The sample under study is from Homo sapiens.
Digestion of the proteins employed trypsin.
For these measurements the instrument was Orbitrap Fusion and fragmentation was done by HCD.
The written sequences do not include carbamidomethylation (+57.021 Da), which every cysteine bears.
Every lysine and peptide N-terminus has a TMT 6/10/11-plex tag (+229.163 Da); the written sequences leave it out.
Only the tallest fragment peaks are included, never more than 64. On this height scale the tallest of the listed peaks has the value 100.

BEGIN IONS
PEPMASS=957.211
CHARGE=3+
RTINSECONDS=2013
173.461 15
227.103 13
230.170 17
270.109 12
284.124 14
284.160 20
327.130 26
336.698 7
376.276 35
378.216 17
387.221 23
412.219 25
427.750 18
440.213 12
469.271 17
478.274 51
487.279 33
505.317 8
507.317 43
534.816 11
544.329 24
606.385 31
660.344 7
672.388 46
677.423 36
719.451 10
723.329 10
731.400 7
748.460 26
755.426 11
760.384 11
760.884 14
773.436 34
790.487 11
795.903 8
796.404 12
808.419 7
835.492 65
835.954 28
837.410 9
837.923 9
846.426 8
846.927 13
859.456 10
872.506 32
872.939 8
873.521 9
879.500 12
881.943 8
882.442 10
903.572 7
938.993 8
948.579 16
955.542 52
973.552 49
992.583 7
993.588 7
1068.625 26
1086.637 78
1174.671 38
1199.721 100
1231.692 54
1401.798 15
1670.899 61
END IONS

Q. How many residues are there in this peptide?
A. Peptide length = 25 residues.

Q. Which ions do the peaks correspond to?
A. 376.276 (y1 +K); 507.317 (y2 +M); 606.385 (y3 +V); 677.423 (y4 +A); 748.460 (y5 +A); 835.492 (y6 +S); 948.579 (y7 +I); 1174.671 (y9 +PE); 1231.692 (y10 +G); 1401.798 (y12 +GI); 1670.899 (y15 +PGD); 835.954 (y15++); 544.329 (b4); 672.388 (b5 +Q); 773.436 (b6 +T); 872.506 (b7 +V); 973.552 (b8 +T); 1086.637 (b9 +L); 1199.721 (b10 +I); 755.426 (b6-H2O); 955.542 (b8-H2O); 1068.625 (b9-H2O); 227.103 (internal PE); 270.109 (internal PGD); 284.124 (internal GPE); 327.130 (internal PGDG); 440.213 (internal PGDGI); 230.170 (cleaved tag)

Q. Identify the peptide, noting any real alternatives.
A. TGGVQTVTLIPGDGIGPEISAAVMK
Probability correct: 99%

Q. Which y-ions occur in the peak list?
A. y1, y2, y3, y4, y5, y6, y7, y9, y10, y12 and y15.

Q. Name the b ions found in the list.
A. b4, b5, b6, b7, b8, b9 and b10.

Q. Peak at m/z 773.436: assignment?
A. m/z 773.436 = b6; the first 6 residues (TGGVQT), charge 1+.

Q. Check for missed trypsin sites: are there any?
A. No missed cleavages.